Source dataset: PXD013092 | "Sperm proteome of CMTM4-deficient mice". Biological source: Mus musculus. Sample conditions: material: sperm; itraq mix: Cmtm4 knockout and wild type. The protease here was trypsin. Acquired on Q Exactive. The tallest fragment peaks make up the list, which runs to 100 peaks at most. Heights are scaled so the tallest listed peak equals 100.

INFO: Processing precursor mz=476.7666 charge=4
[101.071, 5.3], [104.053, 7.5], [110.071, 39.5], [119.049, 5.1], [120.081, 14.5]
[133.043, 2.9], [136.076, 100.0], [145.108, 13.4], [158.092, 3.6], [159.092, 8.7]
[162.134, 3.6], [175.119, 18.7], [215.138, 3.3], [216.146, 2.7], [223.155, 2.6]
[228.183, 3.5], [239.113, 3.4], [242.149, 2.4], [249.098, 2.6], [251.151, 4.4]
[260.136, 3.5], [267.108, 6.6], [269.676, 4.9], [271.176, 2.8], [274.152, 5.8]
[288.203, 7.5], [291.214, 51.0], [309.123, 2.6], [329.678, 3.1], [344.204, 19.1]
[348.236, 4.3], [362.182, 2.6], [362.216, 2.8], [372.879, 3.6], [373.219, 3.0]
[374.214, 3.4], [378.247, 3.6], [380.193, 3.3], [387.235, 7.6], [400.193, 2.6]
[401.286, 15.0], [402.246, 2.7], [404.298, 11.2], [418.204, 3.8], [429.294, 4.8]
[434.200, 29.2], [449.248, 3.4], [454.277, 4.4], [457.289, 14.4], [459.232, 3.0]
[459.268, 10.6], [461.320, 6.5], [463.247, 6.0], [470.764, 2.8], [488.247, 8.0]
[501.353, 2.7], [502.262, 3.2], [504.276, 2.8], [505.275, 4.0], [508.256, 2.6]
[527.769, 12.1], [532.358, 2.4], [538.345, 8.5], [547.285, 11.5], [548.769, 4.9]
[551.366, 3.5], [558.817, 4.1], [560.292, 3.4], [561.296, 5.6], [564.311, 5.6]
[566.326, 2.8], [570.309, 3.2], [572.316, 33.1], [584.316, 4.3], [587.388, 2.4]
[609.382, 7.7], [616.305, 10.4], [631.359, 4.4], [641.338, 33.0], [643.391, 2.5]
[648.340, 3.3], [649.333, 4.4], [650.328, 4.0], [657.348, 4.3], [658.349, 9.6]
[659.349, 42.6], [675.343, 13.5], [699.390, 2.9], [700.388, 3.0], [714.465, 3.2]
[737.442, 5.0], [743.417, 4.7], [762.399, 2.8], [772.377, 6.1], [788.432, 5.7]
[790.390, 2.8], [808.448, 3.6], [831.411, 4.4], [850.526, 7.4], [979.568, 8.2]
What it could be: {"[iTRAQ4plex]-SSDLQLHELQAHLLR": 0.99}
Formula: C80[13C]3H138N25[15N]O25
Matched intensity: 29%
Backbone bonds with an ion: 12 of 14
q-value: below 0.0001
Neutral mass: 1903.037 Da
Explained peaks:
101.071  immonium Q
110.071  immonium H
145.108  cleaved tag
158.092  y1-NH3
175.119  y1
269.676  y4++
271.176  y2-NH3
288.203  y2
362.182  internal-LHE-H2O
372.879  y9+++
380.193  internal-LHE
401.286  y3
434.200  b3
463.247  b7++
527.769  b8++
538.345  y4
547.285  b4
558.817  y9++
584.316  b9++
609.382  y5
648.340  b10++
675.343  b5
737.442  y6
788.432  b6
850.526  y7
979.568  y8